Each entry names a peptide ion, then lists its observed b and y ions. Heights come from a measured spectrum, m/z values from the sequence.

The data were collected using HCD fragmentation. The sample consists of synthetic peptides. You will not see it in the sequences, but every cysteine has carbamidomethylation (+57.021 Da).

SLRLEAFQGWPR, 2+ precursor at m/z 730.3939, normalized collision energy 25
175.1190 28 y1
201.1234 16 b2
272.1717 68 y2
357.2245 58 b3
458.2510 12 y3
515.2725 18 y4
599.3511 66 b5
630.3358 15 y10(2+)
643.3311 26 y5
790.3995 21 y6
861.4366 100 y7
945.5153 16 b8
990.4792 43 y8
1002.5367 40 b9
1103.5632 69 y9
1188.6160 70 b10
1285.6688 10 b11

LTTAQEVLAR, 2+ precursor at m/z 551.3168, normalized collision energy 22
175.1190 10 y1
215.1390 65 b2
246.1561 19 y2
316.1867 5 b3
358.2085 11 y6(2+)
359.2401 24 y3
387.2238 12 b4
393.7271 3 y7(2+)
444.2509 59 y8(2+)
458.3085 21 y4
494.7747 24 y9(2+)
515.2824 9 b5
587.3511 40 y5
644.3250 5 b6
715.4097 59 y6
743.3934 6 b7
786.4468 36 y7
856.4775 4 b8
887.4945 100 y8
927.5146 3 b9
988.5422 13 y9

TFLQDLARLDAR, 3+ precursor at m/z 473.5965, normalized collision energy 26
246.1561 21 y2
249.1234 14 b2
362.2074 1 b3
407.7483 4 y7(2+)
465.2618 6 y8(2+)
529.2911 26 y9(2+)
585.8331 100 y10(2+)
659.3673 10 y11(2+)